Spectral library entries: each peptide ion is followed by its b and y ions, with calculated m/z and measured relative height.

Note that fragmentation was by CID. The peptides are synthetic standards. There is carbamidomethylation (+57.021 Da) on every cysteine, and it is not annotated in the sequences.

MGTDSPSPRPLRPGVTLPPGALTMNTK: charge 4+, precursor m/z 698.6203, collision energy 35
248.160 3 y(2)
290.117 6 b(3)
297.649 3 y(5)++
354.191 12 y(6)++
362.203 5 y(3)
389.710 3 y(7)++
405.144 14 b(4)
432.556 1 b(12)+++
465.211 2 b(9)++
466.747 19 y(9)++
483.914 3 b(14)+++
492.176 15 b(5)
493.244 39 y(4)
513.737 5 b(10)++
515.273 331 y(10)++
516.937 34 b(15)+++
550.619 5 b(16)+++
570.279 5 b(11)++
588.314 54 b(17)+++
589.229 48 b(6)
589.338 48 y(17)+++
594.292 109 y(5)
620.665 65 b(18)+++
621.689 38 y(18)+++
622.339 7 y(12)++
653.016 31 b(19)+++
706.073 7 y(20)+++
707.376 46 y(6)
725.367 5 b(14)++
733.397 23 b(22)+++
767.435 151 y(22)+++
773.313 3 b(8)
774.901 6 b(15)++
778.413 38 y(7)
825.425 11 b(16)++
826.961 20 y(16)++
834.788 27 y(24)+++
835.434 160 y(8)
848.774 14 b(25)+++
868.471 274 y(25)+++
881.967 999 b(17)++
882.456 999 b(26)+++
887.478 510 y(26)+++
929.415 6 b(9)
930.493 9 b(18)++
932.030 11 y(18)++
932.487 154 y(9)
979.020 4 b(19)++
1007.531 48 b(20)++
1010.080 5 y(19)++
1026.467 4 b(10)
1029.540 21 y(10)
1043.049 118 b(21)++
1099.591 6 b(22)++
1139.551 1 b(11)
1142.624 2 y(11)
1150.649 5 y(22)++
1251.678 1 y(24)++
1295.652 1 b(12)

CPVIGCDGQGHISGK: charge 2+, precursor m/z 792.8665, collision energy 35
258.091 21 b(2)
291.166 104 y(3)
357.159 376 b(3)
392.209 8 y(8)++
404.250 77 y(4)
449.723 5 y(9)++
470.243 190 b(4)
527.265 35 b(5)
529.738 21 y(10)++
541.309 41 y(5)
558.249 41 y(11)++
591.245 39 b(11)++
598.331 103 y(6)
614.791 63 y(12)++
647.787 50 b(12)++
664.325 181 y(13)++
687.295 41 b(6)
691.303 51 b(13)++
712.851 108 y(14)++
719.814 68 b(14)++
726.389 26 y(7)
783.411 787 y(8)
802.322 107 b(7)
859.344 11 b(8)
898.438 80 y(9)
987.402 59 b(9)
1044.424 18 b(10)
1058.468 121 y(10)
1115.490 999 y(11)
1181.483 82 b(11)
1228.574 324 y(12)
1294.567 174 b(12)
1327.642 51 y(13)
1381.599 38 b(13)
1424.695 2 y(14)
1438.620 17 b(14)

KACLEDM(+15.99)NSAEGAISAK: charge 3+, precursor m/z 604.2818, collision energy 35
200.139 15 b(2)
218.150 23 y(2)
245.155 5 y(5)++
305.182 216 y(3)
338.187 25 y(7)++
359.165 15 b(6)++
360.170 43 b(3)
373.706 69 y(8)++
417.222 53 y(9)++
418.266 158 y(4)
432.683 114 b(7)++
473.254 112 b(4)
474.243 122 y(10)++
489.303 206 y(5)
489.705 206 b(8)++
533.221 992 b(9)++
546.325 999 y(6)
568.739 461 b(10)++
602.297 3 b(5)
605.274 1 y(12)++
633.260 452 b(11)++
661.771 99 b(12)++
669.796 70 y(13)++
675.367 838 y(7)
697.290 134 b(13)++
717.324 119 b(6)
726.338 36 y(14)++
746.404 735 y(8)
753.832 182 b(14)++
797.348 96 b(15)++
806.353 54 y(15)++
832.866 35 b(16)++
833.436 188 y(9)
864.359 101 b(7)
947.479 63 y(10)
978.402 89 b(8)
1065.434 41 b(9)
1094.515 1 y(11)
1136.471 21 b(10)
1265.514 8 b(11)

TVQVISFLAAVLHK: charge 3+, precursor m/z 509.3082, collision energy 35
147.113 1 y(1)
199.132 1 y(3)++
201.123 83 b(2)
284.172 2 y(2)
284.184 2 y(5)++
329.182 20 b(3)
376.245 1 y(7)++
397.256 4 y(3)
428.250 9 b(4)
449.779 5 y(8)++
493.295 18 y(9)++
496.324 6 y(4)
541.334 3 b(5)
549.837 56 y(10)++
567.361 5 y(5)
599.371 150 y(11)++
628.366 2 b(6)
638.398 7 y(6)
663.401 999 y(12)++
690.406 2 b(13)++
712.935 13 y(13)++
751.482 3 y(7)
775.435 2 b(7)
888.519 1 b(8)
898.551 1 y(8)
959.556 1 b(9)
985.583 3 y(9)
1030.593 1 b(10)
1098.667 3 y(10)
1129.662 1 b(11)
1197.735 1 y(11)
1242.746 1 b(12)

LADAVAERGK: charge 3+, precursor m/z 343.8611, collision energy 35
147.113 1 y(1)
180.621 3 y(3)++
185.128 99 b(2)
204.134 1 y(2)
245.143 1 y(4)++
280.661 12 y(5)++
300.155 12 b(3)
330.195 31 y(6)++
360.235 7 y(3)
365.714 82 y(7)++
371.193 5 b(4)
423.227 999 y(8)++
442.235 1 b(9)++
458.746 612 y(9)++
470.261 3 b(5)
489.278 8 y(4)
541.298 1 b(6)
560.315 28 y(5)
659.383 6 y(6)
670.341 1 b(7)
730.421 1 y(7)

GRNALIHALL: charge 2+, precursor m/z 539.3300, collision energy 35
214.130 1 b(2)
245.186 25 y(2)
313.193 1 b(6)++
316.223 7 y(3)
328.173 4 b(3)
340.229 1 y(6)++
381.722 285 b(7)++
399.210 11 b(4)
417.241 999 b(8)++
453.282 97 y(4)
473.783 953 b(9)++
510.819 11 y(9)++
512.294 40 b(5)
566.366 17 y(5)
625.378 159 b(6)
679.450 2 y(6)
750.487 4 y(7)
762.437 66 b(7)
833.474 45 b(8)
864.530 3 y(8)
946.558 8 b(9)
1020.631 1 y(9)

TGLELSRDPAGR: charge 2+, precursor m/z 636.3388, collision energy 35
232.140 6 y(2)
272.160 7 b(3)
303.178 3 y(3)
336.183 1 y(6)++
379.699 1 y(7)++
400.230 876 y(4)
401.203 158 b(4)
436.241 29 y(8)++
436.727 29 b(8)++
485.254 2 b(9)++
500.762 4 y(9)++
514.287 4 b(5)
515.257 12 y(5)
520.772 1 b(10)++
549.283 2 b(11)++
557.304 5 y(10)++
585.815 3 y(11)++
601.319 3 b(6)
671.358 1 y(6)
757.420 16 b(7)
758.390 8 y(7)
872.447 999 b(8)
969.500 6 b(9)
1000.517 1 y(9)
1040.537 7 b(10)
1097.559 16 b(11)

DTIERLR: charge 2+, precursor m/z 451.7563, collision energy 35
175.119 56 y(1)
217.082 21 b(2)
287.177 8 y(4)++
288.203 28 y(2)
308.158 1 b(5)++
330.166 4 b(3)
343.719 38 y(5)++
364.701 2 b(6)++
394.243 999 y(6)++
444.304 28 y(3)
459.209 3 b(4)
573.347 23 y(4)
615.310 41 b(5)
686.431 8 y(5)
728.394 45 b(6)
787.478 1 y(6)

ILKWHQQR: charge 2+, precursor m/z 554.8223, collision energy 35
175.119 15 y(1)
227.175 38 b(2)
271.178 2 b(4)++
303.178 52 y(2)
355.270 66 b(3)
377.691 65 y(5)++
403.737 4 b(6)++
431.236 167 y(3)
441.738 999 y(6)++
467.767 10 b(7)++
498.280 364 y(7)++
541.350 229 b(4)
568.295 559 y(4)
678.409 88 b(5)
754.374 961 y(5)
806.467 44 b(6)
882.469 236 y(6)
934.526 45 b(7)
995.553 7 y(7)

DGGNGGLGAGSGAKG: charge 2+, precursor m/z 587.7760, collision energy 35
173.056 12 b(2)
204.134 71 y(2)
230.077 45 b(3)
275.171 16 y(3)
302.656 5 y(8)++
332.193 91 y(4)
344.120 64 b(4)
359.198 33 y(9)++
387.709 10 y(10)++
401.142 54 b(5)
416.220 24 y(11)++
419.225 101 y(5)
458.163 56 b(6)
476.246 485 y(6)
501.752 78 y(13)++
530.263 169 y(14)++
547.283 186 y(7)
550.260 329 b(14)++
571.247 82 b(7)
604.305 999 y(8)
628.269 5 b(8)
699.306 28 b(9)
717.389 198 y(9)
756.327 35 b(10)
774.410 250 y(10)
831.432 329 y(11)
843.359 29 b(11)
900.381 16 b(12)
945.475 15 y(12)
971.418 50 b(13)
1002.496 12 y(13)
1059.518 2 y(14)

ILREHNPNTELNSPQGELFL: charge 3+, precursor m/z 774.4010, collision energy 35
227.175 1 b(2)
256.663 1 b(4)++
279.170 81 y(2)
325.193 1 b(5)++
382.214 7 b(6)++
383.277 3 b(3)
392.254 18 y(3)
487.762 11 b(8)++
512.319 6 b(4)
521.297 5 y(4)
538.286 14 b(9)++
578.318 10 y(5)
602.807 67 b(10)++
649.378 7 b(5)
659.349 94 b(11)++
706.377 11 y(6)
716.371 177 b(12)++
759.887 91 b(13)++
763.421 66 b(6)
803.430 51 y(7)
808.413 10 b(14)++
860.474 3 b(7)
872.442 126 b(15)++
890.462 58 y(8)
900.953 17 b(16)++
905.442 2 y(16)++
965.474 427 b(17)++
974.517 7 b(8)
1004.505 33 y(9)
1022.016 999 b(18)++
1075.564 3 b(9)
1104.556 8 y(19)++
1117.589 22 y(10)
1204.607 3 b(10)
1246.631 5 y(11)
1317.691 1 b(11)
1347.679 2 y(12)
1431.734 1 b(12)
1461.722 1 y(13)
1518.766 1 b(13)
1558.775 1 y(14)
1809.877 1 y(16)

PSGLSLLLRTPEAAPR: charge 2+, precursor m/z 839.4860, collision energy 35
242.114 12 b(3)
272.172 82 y(2)
343.209 64 y(3)
355.198 86 b(4)
414.246 810 y(4)
442.230 31 b(5)
449.249 14 y(8)++
469.295 21 b(9)++
543.289 49 y(5)
555.314 61 b(6)
562.333 56 y(10)++
568.345 84 b(11)++
618.875 106 y(11)++
632.867 45 b(12)++
640.341 434 y(6)
662.391 53 y(12)++
668.385 145 b(13)++
668.398 145 b(7)
703.904 55 b(14)++
741.389 318 y(7)
747.444 185 y(14)++
752.430 71 b(15)++
781.482 150 b(8)
790.960 144 y(15)++
897.490 32 y(8)
937.583 238 b(9)
1010.574 96 y(9)
1038.631 122 b(10)
1123.658 40 y(10)
1135.683 4 b(11)
1236.742 122 y(11)
1264.726 999 b(12)
1323.774 28 y(12)
1335.763 152 b(13)
1406.800 434 b(14)
1436.858 4 y(13)
1493.880 5 y(14)
1503.853 120 b(15)